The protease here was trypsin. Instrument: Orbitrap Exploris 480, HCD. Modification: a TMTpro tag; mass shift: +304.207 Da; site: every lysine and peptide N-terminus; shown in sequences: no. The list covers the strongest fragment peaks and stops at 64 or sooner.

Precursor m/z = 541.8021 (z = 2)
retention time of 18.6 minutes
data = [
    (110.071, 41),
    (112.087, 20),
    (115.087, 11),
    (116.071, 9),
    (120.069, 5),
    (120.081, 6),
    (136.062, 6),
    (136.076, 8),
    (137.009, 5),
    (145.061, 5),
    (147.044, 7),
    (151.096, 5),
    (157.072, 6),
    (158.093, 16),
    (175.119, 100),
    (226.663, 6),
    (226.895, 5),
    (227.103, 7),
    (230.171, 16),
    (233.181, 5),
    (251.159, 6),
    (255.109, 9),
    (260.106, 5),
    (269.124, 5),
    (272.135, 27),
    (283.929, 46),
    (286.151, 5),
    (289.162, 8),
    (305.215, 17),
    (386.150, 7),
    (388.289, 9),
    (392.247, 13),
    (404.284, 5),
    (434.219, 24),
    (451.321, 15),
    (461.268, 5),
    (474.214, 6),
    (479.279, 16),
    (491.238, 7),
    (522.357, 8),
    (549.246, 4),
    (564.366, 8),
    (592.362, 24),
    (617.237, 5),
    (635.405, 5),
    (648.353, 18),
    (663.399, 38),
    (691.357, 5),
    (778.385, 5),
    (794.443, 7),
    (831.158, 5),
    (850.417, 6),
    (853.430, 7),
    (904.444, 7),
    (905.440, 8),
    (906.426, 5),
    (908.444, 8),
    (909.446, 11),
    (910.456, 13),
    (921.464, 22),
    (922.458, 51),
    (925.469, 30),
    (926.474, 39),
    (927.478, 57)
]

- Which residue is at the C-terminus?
  That is arginine (R).

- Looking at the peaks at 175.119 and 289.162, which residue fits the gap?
  The interval measures 114.043 and matches asparagine (N), residue mass 114.043.

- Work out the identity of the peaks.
  - 175.119: y1 +R
- 289.162: y2 +N
- 491.238: y4 +AM
- 691.357: y6 +SL
- 392.247: b1 +S
- 479.279: b2 +S
- 592.362: b3 +L
- 663.399: b4 +A
- 794.443: b5 +M
- 158.093: y1-NH3
- 272.135: y2-NH3
- 474.214: y4-NH3
- 461.268: b2-H2O
- 564.366: a3
- 635.405: a4
- 112.087: Imm-R-NH3
- 305.215: whole tag

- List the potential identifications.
  SSLAMNR
Estimated probability: 0.99
Runners-up: n/a

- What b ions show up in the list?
  b1, b2, b3, b4 and b5.

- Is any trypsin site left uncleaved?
  No.

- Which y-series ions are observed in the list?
  y1, y2, y4 and y6.